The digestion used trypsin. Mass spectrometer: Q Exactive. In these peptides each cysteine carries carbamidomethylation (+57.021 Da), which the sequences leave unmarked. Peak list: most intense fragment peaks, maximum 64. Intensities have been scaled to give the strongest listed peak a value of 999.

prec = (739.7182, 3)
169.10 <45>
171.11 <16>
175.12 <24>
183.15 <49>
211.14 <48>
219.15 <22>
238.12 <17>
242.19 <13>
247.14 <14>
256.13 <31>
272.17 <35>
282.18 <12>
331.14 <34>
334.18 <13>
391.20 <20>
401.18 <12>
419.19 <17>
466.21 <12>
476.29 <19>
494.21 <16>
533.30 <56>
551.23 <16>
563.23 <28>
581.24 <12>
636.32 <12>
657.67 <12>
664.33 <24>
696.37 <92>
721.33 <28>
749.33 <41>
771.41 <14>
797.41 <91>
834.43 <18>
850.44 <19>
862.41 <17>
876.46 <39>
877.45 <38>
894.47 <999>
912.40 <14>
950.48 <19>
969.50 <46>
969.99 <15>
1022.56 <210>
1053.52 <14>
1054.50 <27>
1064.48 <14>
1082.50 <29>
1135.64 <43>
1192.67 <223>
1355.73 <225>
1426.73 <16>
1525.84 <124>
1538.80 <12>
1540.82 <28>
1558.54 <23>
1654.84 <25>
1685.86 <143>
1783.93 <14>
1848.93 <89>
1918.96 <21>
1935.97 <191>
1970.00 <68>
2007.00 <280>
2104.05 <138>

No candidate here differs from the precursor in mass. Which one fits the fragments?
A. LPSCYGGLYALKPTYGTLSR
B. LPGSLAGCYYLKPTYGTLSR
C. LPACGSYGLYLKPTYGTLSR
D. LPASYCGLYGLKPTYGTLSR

D, namely LPASYCGLYGLKPTYGTLSR. b and y ion matches: 12 for A, 12 for B, 15 for C and 21 for D.

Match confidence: almost certain, 99%
Identified fragments:
- y1 +R, 175.12
- y4 +TLS, 476.29
- y5 +G, 533.30
- y6 +Y, 696.37
- y7 +T, 797.41
- y8 +P, 894.47
- y9 +K, 1022.56
- y10 +L, 1135.64
- y11 +G, 1192.67
- y12 +Y, 1355.73
- y14 +GL, 1525.84
- y15 +C, 1685.86
- y16 +Y, 1848.93
- y17 +S, 1935.97
- y18 +A, 2007.00
- y19 +P, 2104.05
- b2 +LP, 211.14
- b3 +A, 282.18
- b7, 749.33
- b8 +L, 862.41
- b10 +YG, 1082.50
- y8-H2O, 876.46
- b18-H2O^2+, 969.50
- b18-NH3^2+, 969.99
- a2, 183.15
- a7, 721.33
- a10, 1054.50
- int PA, 169.10
- int GL, 171.11
- int PAS-H2O, 238.12
- int LK, 242.19
- int PAS, 256.13
- int CGL, 331.14
- int GLY, 334.18
- int GLYG, 391.20
- int PASY, 419.19
- int YCGL, 494.21